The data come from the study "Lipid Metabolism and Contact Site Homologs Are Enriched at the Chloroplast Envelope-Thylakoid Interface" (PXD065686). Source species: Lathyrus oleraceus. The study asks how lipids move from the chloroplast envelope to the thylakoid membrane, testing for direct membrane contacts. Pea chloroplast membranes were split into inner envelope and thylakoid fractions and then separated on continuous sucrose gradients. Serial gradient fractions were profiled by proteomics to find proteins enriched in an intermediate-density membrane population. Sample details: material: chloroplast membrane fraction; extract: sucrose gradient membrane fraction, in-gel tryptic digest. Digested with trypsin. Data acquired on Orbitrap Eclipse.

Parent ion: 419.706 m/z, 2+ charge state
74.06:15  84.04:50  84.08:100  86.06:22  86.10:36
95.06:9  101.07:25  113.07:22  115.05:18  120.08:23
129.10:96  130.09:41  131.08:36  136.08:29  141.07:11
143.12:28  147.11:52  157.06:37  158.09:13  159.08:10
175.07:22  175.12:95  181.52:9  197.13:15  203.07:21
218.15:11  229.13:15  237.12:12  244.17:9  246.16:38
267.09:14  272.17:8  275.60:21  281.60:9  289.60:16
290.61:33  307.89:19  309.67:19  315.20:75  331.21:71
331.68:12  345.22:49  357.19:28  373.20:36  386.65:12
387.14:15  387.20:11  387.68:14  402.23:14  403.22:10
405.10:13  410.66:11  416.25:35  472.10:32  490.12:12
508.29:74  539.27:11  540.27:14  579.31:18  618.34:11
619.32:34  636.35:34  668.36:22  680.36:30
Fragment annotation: 175.12 -> y1, 246.16 -> y2, 345.22 -> y3, 508.29 -> y4, 636.35 -> y5, 203.07 -> b2, 158.09 -> y1-NH3, 229.13 -> y2-NH3, 619.32 -> y5-NH3, 175.07 -> a2, 84.04 -> immonium Q-NH3, 101.07 -> immonium Q, 136.08 -> immonium Y
Top candidate: SDQYVAR, high
Calculated mass: 837.3981 Da
Explained intensity: 28%
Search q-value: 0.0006
Protein match: NAD(P)-binding domain-containing protein (KIW84_034442, A0A9D4Y402)
Location: 104-110
Organism: Pisum sativum
Measured neutral mass: 837.397 Da
Probably mixed in: GTTYTPAK, charge 2, m/z 419.72; its peaks: 147.11 -> y1, 159.08 -> b2, 218.15 -> y2, 315.20 -> y3, 416.25 -> y4, 579.31 -> y5, 680.36 -> y6